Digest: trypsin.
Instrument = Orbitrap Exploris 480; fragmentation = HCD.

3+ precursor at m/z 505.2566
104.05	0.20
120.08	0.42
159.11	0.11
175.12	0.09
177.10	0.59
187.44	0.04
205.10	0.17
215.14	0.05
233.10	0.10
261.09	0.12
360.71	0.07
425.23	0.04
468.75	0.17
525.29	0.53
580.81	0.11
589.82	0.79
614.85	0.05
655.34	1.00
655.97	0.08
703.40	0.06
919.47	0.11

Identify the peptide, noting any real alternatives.
GFMELSELFRER (confidence 0.99)

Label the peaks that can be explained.
y1+ +R 175.12
y5++ 360.71
y6++ +E 425.23
y7++ +S 468.75
y8++ +L 525.29
y9++ +E 589.82
y10++ +M 655.34
b2+ +GF 205.10
y5-NH3+ 703.40
y7-NH3+ 919.47
y9-H2O++ 580.81
a2+ 177.10
int(ME-CO) 233.10
int(ME) 261.09
M immonium 104.05
F immonium 120.08